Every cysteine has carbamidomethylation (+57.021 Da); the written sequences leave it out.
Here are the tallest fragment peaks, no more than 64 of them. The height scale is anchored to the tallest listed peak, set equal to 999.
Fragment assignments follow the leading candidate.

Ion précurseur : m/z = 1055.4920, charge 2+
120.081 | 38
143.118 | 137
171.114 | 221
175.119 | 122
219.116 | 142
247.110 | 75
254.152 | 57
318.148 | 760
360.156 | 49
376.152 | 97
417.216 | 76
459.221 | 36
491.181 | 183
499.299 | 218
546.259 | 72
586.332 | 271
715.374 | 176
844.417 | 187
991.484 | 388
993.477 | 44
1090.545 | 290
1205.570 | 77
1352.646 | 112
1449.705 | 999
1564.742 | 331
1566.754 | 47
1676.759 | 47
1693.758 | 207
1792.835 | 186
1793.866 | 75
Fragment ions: {"175.119": "y1+", "499.299": "y4+", "586.332": "y5+", "715.374": "y6+", "844.417": "y7+", "991.484": "y8+", "1090.545": "y9+", "1205.570": "y10+", "1352.646": "y11+", "1449.705": "y12+", "1564.742": "y13+", "1693.758": "y14+", "1792.835": "y15+", "171.114": "b2+", "318.148": "b3+", "417.216": "b4+", "546.259": "b5+", "1676.759": "y14-NH3+", "254.152": "b3-CH4SO+", "143.118": "a2+", "219.116": "M[+15.9949]V-CO internal", "247.110": "M[+15.9949]V internal", "360.156": "DPF internal", "376.152": "M[+15.9949]VE internal", "459.221": "PFDV internal", "491.181": "M[+15.9949]VED internal", "120.081": "F immonium"}
Top hit: GIM[+15.9949]VEDPFDVFEESPQVR - near certain
Modified residues: oxidation on M3
Error: -1.4 ppm
Share of listed intensity explained: 97%
Cleavages seen: 14 of 17
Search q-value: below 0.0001
Protein match: AGO4A (AGO4A, K4AT92)
Location: 520-537
Protein's organism: Solanum lycopersicum

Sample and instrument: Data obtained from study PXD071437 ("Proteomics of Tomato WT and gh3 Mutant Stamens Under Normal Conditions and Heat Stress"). Organism: Solanum lycopersicum. The sample: strain: Micro-Tom; material: stamens from 10 mm floral buds. Digestion was done with trypsin. The experiment used Q Exactive as its mass spectrometer.